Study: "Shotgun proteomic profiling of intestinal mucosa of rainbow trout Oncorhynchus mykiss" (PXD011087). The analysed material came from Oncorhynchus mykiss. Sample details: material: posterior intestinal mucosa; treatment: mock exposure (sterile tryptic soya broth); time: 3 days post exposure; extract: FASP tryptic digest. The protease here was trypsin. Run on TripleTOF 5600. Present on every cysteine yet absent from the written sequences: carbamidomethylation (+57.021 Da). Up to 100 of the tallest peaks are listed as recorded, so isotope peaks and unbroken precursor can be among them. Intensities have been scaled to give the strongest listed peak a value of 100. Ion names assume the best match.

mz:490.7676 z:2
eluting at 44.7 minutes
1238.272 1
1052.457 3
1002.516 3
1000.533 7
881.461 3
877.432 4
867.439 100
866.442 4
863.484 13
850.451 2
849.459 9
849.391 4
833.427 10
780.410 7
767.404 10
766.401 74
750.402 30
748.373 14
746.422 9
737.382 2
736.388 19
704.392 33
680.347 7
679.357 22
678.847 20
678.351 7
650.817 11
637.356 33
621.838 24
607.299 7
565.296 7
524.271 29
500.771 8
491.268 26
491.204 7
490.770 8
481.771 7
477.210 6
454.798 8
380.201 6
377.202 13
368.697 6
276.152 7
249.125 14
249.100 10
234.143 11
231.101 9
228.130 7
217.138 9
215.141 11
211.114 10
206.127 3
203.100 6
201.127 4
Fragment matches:
mz,ion
276.152,y2
377.202,y3
524.271,y4
637.356,y5
766.401,y6
867.439,y7
215.141,b2
748.373,y6-H2O
481.771,p-H2O 2+
490.770,p 2+
249.125,int(FT)
767.404,y6 iso1
Interpretation: ITELFTEK (confident)
PTMs: none
Share of listed intensity explained: 44%
Bonds covered: 6 of 7
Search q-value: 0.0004